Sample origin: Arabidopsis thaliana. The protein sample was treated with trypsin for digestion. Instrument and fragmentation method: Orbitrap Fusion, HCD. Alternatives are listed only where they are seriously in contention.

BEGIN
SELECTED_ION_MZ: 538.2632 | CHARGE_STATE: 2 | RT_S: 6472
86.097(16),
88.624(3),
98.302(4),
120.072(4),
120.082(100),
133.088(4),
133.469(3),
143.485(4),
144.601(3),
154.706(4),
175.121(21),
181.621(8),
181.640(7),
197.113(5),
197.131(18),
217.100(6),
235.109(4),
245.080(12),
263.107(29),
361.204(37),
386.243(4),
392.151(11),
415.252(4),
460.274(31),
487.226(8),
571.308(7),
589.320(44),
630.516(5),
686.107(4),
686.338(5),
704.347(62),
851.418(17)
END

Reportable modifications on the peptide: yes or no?
Yes, as follows: cyclisation to pyroglutamate on the N-terminus.

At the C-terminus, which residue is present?
Arginine (R).

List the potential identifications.
(pyro)-QIFDEVWR
Estimated confidence: 0.99

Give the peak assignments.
{"86.097": "immonium L/I", "120.082": "immonium F", "175.121": "y1", "197.131": "a2", "235.109": "int. FD-28", "245.080": "int. DE", "263.107": "int. FD", "361.204": "y2", "392.151": "int. FDE", "460.274": "y3", "487.226": "b4", "571.308": "y4-18", "589.320": "y4", "686.338": "y5-18", "704.347": "y5", "851.418": "y6"}

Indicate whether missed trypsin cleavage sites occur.
There are none.

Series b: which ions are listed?
b4.

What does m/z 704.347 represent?
The signal at m/z 704.347 is annotated y5: the last 5 residues (DEVWR), charge 1+.

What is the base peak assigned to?
The m/z 120.082 peak is immonium F, meaning the immonium ion of phenylalanine.